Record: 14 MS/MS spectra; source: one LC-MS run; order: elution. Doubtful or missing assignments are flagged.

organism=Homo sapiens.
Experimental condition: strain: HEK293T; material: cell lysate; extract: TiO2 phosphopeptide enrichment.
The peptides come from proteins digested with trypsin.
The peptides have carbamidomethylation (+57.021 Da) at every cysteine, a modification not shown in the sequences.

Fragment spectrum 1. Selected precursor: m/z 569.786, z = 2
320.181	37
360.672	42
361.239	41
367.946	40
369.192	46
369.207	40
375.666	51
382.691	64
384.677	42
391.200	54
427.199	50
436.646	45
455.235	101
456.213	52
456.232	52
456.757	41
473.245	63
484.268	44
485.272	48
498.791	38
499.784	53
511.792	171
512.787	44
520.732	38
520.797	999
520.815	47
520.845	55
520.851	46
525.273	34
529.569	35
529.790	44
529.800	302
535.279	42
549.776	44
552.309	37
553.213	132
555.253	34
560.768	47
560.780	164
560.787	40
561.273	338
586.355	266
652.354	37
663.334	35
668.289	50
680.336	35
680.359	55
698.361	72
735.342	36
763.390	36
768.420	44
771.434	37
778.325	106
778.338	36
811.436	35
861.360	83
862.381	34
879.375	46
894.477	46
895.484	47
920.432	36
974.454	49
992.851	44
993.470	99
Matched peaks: y_5 586.355, b_4 553.213, b_6 778.325, b_7 879.375, y_6-H2O 735.342, b_3-NH3 369.192, b_4-H3PO4 455.235, b_7-H2O 861.360, b_7-H3PO4++ 391.200, b_8-H3PO4 894.477, b_8-H2O 974.454, parent-H3PO4++ 520.797, parent-H2O++ 560.780, parent-NH3++ 561.273, b_8-H3PO4 13C 895.484
Likeliest peptide: TRQS[Phospho]PQTLK (0.95)

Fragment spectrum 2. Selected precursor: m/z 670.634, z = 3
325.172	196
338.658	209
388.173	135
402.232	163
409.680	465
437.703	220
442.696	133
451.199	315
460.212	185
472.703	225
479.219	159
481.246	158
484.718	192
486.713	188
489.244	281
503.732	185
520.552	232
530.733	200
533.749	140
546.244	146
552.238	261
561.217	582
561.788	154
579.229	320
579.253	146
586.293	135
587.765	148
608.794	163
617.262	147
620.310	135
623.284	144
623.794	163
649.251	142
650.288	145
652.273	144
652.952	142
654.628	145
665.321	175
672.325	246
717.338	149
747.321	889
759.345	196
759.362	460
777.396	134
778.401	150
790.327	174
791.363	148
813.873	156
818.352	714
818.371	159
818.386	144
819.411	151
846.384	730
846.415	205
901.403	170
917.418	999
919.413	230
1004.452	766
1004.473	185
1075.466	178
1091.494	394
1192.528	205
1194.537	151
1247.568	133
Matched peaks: y_6 672.325, y_7 759.345, y_8 846.384, y_9 917.418, y_10 1004.452, y_11 1091.494, y_11++ 546.244, y_12 1192.528, b_5 579.229, b_7 747.321, b_8 818.352, b_8++ 409.680, b_9 919.413, b_9++ 460.212, y_12-H2O++ 587.765, y_13-H2O++ 623.284, b_5-H3PO4 481.246, b_5-H2O 561.217, b_7-H3PO4++ 325.172, b_9-H2O 901.403, b_9-H2O++ 451.199, b_11-H2O 1075.466, b_13-H2O++ 617.262
Likeliest peptide: RS[Phospho]PSAPAATSSASSSTSSYK (0.80); else RSPS[Phospho]APAATSSASSSTSSYK (0.05)
Localization is not certain.

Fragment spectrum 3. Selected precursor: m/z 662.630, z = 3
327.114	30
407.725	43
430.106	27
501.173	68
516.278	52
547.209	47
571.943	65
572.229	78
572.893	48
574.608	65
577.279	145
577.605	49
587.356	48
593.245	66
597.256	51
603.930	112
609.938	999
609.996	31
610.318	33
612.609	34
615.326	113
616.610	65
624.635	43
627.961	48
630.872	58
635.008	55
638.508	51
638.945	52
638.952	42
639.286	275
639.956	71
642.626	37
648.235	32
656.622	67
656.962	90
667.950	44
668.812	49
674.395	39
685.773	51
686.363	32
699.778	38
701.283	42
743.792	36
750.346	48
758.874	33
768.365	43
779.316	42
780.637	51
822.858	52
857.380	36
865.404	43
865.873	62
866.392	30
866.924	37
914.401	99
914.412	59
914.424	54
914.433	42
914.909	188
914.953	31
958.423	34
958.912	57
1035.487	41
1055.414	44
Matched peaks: y_10++ 516.278, y_12++ 615.326, y_16++ 865.873, y_17++ 914.401, y_17+++ 609.938, y_18+++ 638.945, y_17-H3PO4++ 865.404, b_10-H2O++ 547.209, b_12-H2O++ 648.235, parent-H2O+++ 656.622, parent-NH3+++ 656.962
Likeliest peptide: ASPSCSS[Phospho]PTRDSSGVPVSK (0.35); else ASPSCS[Phospho]SPTRDSSGVPVSK (0.15); else ASPS[Phospho]CSSPTRDSSGVPVSK (0.05); else something else (0.45)
Localization is not certain.

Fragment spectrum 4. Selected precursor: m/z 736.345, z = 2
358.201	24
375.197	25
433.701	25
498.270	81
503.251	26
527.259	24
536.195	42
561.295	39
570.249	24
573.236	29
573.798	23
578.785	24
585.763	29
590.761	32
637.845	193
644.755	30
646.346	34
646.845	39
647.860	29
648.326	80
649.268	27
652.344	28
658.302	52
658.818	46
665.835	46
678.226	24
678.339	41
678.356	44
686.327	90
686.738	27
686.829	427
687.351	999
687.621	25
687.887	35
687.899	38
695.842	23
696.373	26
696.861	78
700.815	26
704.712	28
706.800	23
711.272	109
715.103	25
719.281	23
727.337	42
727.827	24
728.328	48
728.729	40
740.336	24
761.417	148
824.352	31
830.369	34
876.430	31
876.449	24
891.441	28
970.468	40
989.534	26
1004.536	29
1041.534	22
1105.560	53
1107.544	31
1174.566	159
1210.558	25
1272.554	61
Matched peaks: y_5 561.295, y_6 648.326, y_7 761.417, y_8 876.449, y_10 1105.560, y_11 1272.554, y_12++ 700.815, b_6 711.272, b_7 824.352, b_11 1210.558, y_11-H3PO4 1174.566, b_5-H3PO4 498.270, parent-H3PO4++ 687.351, parent-H2O++ 727.337, parent-NH3++ 727.827
Likeliest peptide: AKS[Phospho]TQDLSEGISR (0.90); else AKST[Phospho]QDLSEGISR (0.05)
Localization is not certain.

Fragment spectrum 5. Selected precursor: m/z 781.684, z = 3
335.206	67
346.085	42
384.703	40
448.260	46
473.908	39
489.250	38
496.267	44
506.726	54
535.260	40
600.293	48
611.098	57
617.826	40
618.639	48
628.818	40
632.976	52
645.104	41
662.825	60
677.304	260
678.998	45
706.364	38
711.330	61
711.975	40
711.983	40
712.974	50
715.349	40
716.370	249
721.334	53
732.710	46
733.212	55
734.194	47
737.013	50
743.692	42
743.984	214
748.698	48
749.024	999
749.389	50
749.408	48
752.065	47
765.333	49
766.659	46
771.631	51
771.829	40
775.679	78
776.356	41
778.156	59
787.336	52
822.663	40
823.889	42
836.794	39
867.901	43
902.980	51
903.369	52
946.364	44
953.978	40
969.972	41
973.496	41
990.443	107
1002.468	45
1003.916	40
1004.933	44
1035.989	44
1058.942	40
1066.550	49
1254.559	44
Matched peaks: y_11++ 677.304, y_20+++ 743.984, b_6 600.293, b_10 990.443, y_6-H3PO4++ 335.206, y_13-H3PO4++ 715.349, b_20-H3PO4++ 1035.989, parent-H3PO4+++ 749.024, parent-H2O+++ 775.679
Likeliest peptide: LPQSSSSESSPPS[Phospho]PQPTKVS[Phospho]R (0.50); else LPQSSSSESSPPS[Phospho]PQPT[Phospho]KVSR (0.30); else something else (0.20)
Localization is not certain.

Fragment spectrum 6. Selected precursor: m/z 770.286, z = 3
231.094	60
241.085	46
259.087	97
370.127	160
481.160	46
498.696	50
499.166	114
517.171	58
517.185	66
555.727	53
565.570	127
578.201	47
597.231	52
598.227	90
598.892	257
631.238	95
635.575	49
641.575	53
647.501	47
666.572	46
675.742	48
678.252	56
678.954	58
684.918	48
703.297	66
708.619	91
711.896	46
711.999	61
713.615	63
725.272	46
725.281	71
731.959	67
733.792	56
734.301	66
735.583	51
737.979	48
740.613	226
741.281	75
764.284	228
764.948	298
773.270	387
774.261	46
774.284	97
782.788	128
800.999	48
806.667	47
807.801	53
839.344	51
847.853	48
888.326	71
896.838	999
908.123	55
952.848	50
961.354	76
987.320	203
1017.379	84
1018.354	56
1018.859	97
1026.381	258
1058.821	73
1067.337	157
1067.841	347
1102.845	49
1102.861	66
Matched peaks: y_9++ 631.238, y_11++ 725.272, y_12++ 782.788, y_14++ 896.838, b_2 259.087, b_4 517.171, b_8 961.354, y_12-H3PO4++ 733.792, y_12-NH3++ 774.284, y_14-H3PO4++ 847.853, y_14-NH3++ 888.326, y_15-NH3++ 952.848, y_16-NH3++ 1017.379, b_2-H2O 241.085, b_3-H2O 370.127, b_4-H2O 499.166, a_2 231.094, parent-H2O+++ 764.284, y_12-H3PO4++ 13C 734.301
Likeliest peptide: EEEEPMDTSS[Phospho]VTHTEHY[Phospho]K (0.15); else EEEEPMDTSSVTHT[Phospho]EHY[Phospho]K (0.10); else EEEEPMDTSSVT[Phospho]HTEHY[Phospho]K (0.10); else EEEEPMDTSS[Phospho]VTHT[Phospho]EHYK (0.10); else something else (0.55)
Localization is not certain.

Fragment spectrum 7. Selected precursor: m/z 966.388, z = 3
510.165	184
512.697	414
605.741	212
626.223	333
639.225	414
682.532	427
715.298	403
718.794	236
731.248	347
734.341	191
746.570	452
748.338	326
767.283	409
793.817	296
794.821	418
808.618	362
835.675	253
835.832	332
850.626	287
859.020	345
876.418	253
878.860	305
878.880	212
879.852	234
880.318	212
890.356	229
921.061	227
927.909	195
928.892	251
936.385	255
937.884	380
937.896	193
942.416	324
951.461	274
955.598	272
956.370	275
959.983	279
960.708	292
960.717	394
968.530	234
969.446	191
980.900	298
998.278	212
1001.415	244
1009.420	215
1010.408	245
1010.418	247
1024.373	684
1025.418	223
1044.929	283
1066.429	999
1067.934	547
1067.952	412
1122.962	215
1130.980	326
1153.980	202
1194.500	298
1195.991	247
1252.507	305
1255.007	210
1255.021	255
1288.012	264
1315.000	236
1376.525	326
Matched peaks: y_7 880.318, y_9 1024.373, y_9++ 512.697, y_11++ 605.741, y_19++ 1066.429, y_21++ 1194.500, b_4 510.165, b_13++ 793.817, b_17++ 980.900, b_18++ 1009.420, b_19++ 1044.929, b_14-NH3++ 835.832, b_15-H2O++ 878.860, parent-NH3+++ 960.708
Likeliest peptide: YCADQQPENHEVDTSVSGAGCTTY[Phospho]K (0.90)

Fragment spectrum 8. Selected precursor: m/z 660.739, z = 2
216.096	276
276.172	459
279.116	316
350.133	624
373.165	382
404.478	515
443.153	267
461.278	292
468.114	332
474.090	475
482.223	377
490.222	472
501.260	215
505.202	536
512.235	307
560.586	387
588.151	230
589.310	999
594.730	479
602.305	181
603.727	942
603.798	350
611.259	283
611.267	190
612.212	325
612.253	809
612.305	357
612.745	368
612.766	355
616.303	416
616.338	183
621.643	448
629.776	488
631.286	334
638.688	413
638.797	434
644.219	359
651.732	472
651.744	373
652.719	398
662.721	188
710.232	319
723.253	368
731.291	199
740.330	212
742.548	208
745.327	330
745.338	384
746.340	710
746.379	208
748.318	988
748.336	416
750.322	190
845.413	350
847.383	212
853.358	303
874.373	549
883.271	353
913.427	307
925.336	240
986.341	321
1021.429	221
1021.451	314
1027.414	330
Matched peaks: y_3 482.223, y_4 611.259, y_5 748.318, y_6 847.383, b_3 474.090, b_5 710.232, b_7 986.341, y_5-NH3 731.291, parent-H2O++ 651.732
Likeliest peptide: DDY[Phospho]VHEFCR (0.90)

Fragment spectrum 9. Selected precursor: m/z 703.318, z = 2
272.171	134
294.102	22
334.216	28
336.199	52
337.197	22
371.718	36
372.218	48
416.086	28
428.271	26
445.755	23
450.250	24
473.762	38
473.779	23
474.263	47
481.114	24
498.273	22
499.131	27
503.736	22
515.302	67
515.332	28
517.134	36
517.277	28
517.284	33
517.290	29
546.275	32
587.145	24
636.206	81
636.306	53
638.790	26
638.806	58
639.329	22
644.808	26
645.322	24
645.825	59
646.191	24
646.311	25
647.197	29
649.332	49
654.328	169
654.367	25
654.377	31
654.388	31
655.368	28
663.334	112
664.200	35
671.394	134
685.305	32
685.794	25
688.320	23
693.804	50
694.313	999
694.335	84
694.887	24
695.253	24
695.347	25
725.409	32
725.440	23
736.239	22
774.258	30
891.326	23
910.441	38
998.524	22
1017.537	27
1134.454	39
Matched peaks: y_2 272.171, y_3 428.271, y_4 515.302, y_6 671.394, y_6++ 336.199, y_7++ 371.718, y_9++ 473.762, y_10++ 517.284, y_11++ 638.790, b_4 517.134, b_5 664.200, b_8 891.326, b_10 1134.454, y_4-NH3 498.273, y_6-NH3 654.367, y_7-NH3 725.409, b_5-H2O 646.191, a_5 636.206, parent-H3PO4++ 654.328, parent-H2O++ 694.313
Likeliest peptide: EY[Phospho]SGFAGVSRPR (0.99)

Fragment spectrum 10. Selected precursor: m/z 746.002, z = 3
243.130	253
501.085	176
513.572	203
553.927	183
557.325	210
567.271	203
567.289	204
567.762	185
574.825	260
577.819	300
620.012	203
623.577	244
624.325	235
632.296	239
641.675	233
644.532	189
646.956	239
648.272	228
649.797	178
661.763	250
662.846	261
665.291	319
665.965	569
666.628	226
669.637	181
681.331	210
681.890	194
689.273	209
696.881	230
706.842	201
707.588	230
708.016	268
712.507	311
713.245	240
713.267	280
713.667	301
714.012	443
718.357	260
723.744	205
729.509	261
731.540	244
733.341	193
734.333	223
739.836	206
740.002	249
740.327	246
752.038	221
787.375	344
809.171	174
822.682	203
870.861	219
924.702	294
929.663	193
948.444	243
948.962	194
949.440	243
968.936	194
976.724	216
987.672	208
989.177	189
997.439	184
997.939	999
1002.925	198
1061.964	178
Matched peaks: y_10++ 567.271, y_12++ 681.331, y_14++ 787.375, y_15++ 870.861, y_17++ 968.936, y_18++ 997.439, y_19++ 1061.964, b_2 243.130, y_18-H3PO4++ 948.444, parent-H2O+++ 740.002, parent-NH3+++ 740.327
Likeliest peptide: LEGPVS[Phospho]PDVEPGKEETEESK (0.90)

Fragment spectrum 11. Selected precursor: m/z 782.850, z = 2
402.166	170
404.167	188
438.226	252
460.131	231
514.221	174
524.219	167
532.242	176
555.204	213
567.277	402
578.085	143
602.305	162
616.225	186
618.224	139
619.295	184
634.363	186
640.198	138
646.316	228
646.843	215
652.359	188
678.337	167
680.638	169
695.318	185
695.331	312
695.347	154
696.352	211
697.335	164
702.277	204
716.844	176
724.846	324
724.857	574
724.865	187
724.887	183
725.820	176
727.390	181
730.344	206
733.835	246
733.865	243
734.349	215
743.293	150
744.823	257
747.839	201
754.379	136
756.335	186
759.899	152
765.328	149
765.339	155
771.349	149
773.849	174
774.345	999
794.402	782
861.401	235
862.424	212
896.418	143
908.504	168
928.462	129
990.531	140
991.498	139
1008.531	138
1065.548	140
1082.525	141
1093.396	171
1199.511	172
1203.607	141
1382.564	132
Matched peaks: y_4 438.226, y_5 567.277, y_6 695.331, y_7 794.402, y_9 1008.531, y_10 1065.548, y_9-H2O 990.531, y_9-NH3 991.498, b_5-H3PO4 402.166, b_7-H2O 640.198, parent-H3PO4++ 733.865, parent-H2O++ 773.849, parent-NH3++ 774.345
Likeliest peptide: ASSS[Phospho]SGTIVQEAYGK (0.25); else ASS[Phospho]SSGTIVQEAYGK (0.25); else ASSSS[Phospho]GTIVQEAYGK (0.20); else AS[Phospho]SSSGTIVQEAYGK (0.15)
Localization is not certain.

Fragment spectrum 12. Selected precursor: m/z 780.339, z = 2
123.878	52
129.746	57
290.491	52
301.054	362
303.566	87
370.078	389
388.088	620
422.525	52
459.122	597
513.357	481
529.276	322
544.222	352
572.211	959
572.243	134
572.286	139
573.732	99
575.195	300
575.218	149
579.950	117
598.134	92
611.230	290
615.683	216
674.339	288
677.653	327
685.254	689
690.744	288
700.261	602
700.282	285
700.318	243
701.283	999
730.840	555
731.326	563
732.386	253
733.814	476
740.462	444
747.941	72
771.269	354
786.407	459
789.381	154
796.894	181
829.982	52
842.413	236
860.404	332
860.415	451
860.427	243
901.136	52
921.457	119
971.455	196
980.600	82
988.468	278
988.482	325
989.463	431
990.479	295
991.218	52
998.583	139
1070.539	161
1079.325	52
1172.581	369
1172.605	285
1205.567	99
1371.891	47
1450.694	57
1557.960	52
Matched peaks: y_5 674.339, y_6 789.381, y_7 860.415, y_8 988.468, y_10 1172.581, b_3 388.088, b_4 459.122, b_5 572.211, b_6 700.261, y_7-H2O 842.413, y_8-NH3 971.455, b_3-H2O 370.078
Likeliest peptide: SGY[Phospho]AIQADEEQLR (0.99)

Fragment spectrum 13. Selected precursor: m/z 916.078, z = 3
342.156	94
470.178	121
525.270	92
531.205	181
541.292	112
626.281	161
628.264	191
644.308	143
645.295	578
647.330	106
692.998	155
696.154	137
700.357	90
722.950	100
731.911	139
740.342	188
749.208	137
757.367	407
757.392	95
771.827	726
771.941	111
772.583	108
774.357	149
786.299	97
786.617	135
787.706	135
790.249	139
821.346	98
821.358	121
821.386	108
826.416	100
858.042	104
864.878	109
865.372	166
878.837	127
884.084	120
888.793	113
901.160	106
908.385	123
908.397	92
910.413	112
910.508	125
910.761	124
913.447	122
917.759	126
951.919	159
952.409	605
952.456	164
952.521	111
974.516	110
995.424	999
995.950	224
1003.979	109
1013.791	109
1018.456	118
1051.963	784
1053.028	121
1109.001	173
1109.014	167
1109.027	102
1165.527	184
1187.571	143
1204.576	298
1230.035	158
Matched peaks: y_6 647.330, y_14++ 771.827, y_15++ 821.358, y_16++ 864.878, y_17++ 908.397, y_18++ 951.919, y_19++ 995.424, y_20++ 1051.963, y_22++ 1165.527, y_23++ 1230.035, b_5 531.205, b_7 757.367, b_10 1018.456, b_12 1204.576, b_6-H2O 626.281, b_7-NH3 740.342, parent-NH3+++ 910.413
Likeliest peptide: ASEENLLSSSSVPSADRDSS[Phospho]PTTNSK (0.50); else ASEENLLSSSSVPS[Phospho]ADRDSSPTTNSK (0.25); else ASEENLLSSSSVPSADRDS[Phospho]SPTTNSK (0.15)
Localization is not certain.

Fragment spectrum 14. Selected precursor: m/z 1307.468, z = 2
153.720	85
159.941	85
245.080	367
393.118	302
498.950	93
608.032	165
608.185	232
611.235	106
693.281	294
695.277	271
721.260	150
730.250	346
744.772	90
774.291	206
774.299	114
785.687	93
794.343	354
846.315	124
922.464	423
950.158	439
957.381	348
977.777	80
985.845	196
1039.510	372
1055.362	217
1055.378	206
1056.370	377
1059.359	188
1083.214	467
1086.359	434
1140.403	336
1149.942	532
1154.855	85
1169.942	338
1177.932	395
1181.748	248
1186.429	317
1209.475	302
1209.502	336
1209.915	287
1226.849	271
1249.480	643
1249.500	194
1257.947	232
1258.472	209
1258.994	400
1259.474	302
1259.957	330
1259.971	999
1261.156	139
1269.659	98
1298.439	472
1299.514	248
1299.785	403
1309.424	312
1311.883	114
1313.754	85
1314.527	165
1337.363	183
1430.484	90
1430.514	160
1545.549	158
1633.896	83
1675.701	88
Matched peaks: y_7 1055.378, b_5 608.185, b_6 721.260, b_10 1186.429, b_12 1430.514, y_6-H3PO4 794.343, y_7-H3PO4 957.381, b_7-H2O 774.299, parent-H3PO4++ 1258.472, parent-H2O++ 1298.439
Likeliest peptide: EM[Oxidation]DESLANLS[Phospho]EDEYYS[Phospho]EEER (0.90)